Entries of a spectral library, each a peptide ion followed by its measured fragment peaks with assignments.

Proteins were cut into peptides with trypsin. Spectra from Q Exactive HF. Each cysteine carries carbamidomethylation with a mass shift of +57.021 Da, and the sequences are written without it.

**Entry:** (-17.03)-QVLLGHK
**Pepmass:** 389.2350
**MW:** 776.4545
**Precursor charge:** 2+
mz,RelativeIntensity,ion
616.310,4,
567.360,29,y5
566.049,4,
501.315,4,
464.050,3,
454.277,78,y4
436.266,13,y4-18
421.256,6,internal-LLGH
393.263,9,
341.193,100,y3
326.182,11,
324.190,16,b3
323.182,16,y3-18
308.172,24,internal-LGH
306.156,29,
296.197,6,a3
288.144,4,
284.176,33,y2
276.156,18,
266.161,18,y2-18
258.144,18,
244.130,5,
243.134,14,
240.135,6,
227.642,5,y4(2+)
227.176,3,internal-LL
226.120,5,
215.139,28,
213.098,18,
211.108,11,b2
209.093,4,
204.135,4,
199.180,28,internal-LL-28
195.088,82,internal-GH
189.087,8,
187.087,3,
185.164,3,
185.036,3,
183.113,97,a2
178.061,9,
175.119,10,
167.093,15,internal-GH-28
159.092,4,
159.077,9,
156.077,12,
155.118,7,
151.531,4,
147.124,6,
147.113,68,y1
146.061,4,
138.091,4,
138.067,4,
136.076,8,
130.087,32,y1-17
129.102,44,y1-18
127.581,3,
122.072,3,
120.081,14,
110.072,42,Imm-H
102.055,4,
Chance of being right: 98%